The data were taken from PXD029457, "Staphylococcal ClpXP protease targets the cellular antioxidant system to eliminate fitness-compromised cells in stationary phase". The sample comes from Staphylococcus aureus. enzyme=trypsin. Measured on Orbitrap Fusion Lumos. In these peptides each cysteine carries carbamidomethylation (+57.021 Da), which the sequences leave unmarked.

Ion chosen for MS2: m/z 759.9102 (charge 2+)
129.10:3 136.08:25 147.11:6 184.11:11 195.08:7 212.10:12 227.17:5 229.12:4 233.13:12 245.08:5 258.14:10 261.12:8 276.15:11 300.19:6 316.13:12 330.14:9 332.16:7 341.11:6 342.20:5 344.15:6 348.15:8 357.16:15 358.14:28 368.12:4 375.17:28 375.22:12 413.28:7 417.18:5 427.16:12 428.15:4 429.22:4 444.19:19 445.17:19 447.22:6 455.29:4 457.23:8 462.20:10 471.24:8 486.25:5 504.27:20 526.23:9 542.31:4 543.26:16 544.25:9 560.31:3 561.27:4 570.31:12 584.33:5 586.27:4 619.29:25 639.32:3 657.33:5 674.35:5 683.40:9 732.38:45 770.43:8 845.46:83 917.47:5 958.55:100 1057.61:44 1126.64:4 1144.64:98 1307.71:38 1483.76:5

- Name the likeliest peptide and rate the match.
  NPYSVILLDEVEK
Probability: 99%

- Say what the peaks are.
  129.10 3 y1-H2O
136.08 25 Y immonium
147.11 6 y1
184.11 11 a2
195.08 7 b2-NH3
212.10 12 b2
227.17 5 internal IL
229.12 4 internal LD
233.13 12 internal PY-CO
245.08 5 internal DE
258.14 10 y2-H2O
261.12 8 internal PY
276.15 11 y2
300.19 6 internal SVI
316.13 12 unassigned
330.14 9 internal PYS-H2O
332.16 7 unassigned
341.11 6 unassigned
342.20 5 internal LLD
344.15 6 internal DEV
348.15 8 internal PYS
357.16 15 b3-H2O
358.14 28 b3-NH3
368.12 4 unassigned
375.17 28 b3
375.22 12 y3
413.28 7 internal SVIL
417.18 5 unassigned
427.16 12 unassigned
428.15 4 unassigned
429.22 4 unassigned
444.19 19 b4-H2O
445.17 19 b4-NH3
447.22 6 internal PYSV
455.29 4 internal ILLD
457.23 8 internal LDEV
462.20 10 b4
471.24 8 internal LLDE
486.25 5 y4-H2O
504.27 20 y4
526.23 9 unassigned
542.31 4 unassigned
543.26 16 b5-H2O
544.25 9 unassigned
560.31 3 internal PYSVI
561.27 4 b5
570.31 12 unassigned
584.33 5 unassigned
586.27 4 unassigned
619.29 25 y5
639.32 3 unassigned
657.33 5 b6-NH3
674.35 5 b6
683.40 9 unassigned
732.38 45 y6
770.43 8 unassigned
845.46 83 y7
917.47 5 unassigned
958.55 100 y8
1057.61 44 y9
1126.64 4 y10-H2O
1144.64 98 y10
1307.71 38 y11
1483.76 5 unassigned

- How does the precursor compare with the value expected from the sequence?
  The calculated value is m/z 759.9061, and the resulting error is +5.3 ppm.

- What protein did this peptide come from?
  Chaperone protein ClpB (clpB, Q99VB5), residues 673 to 685.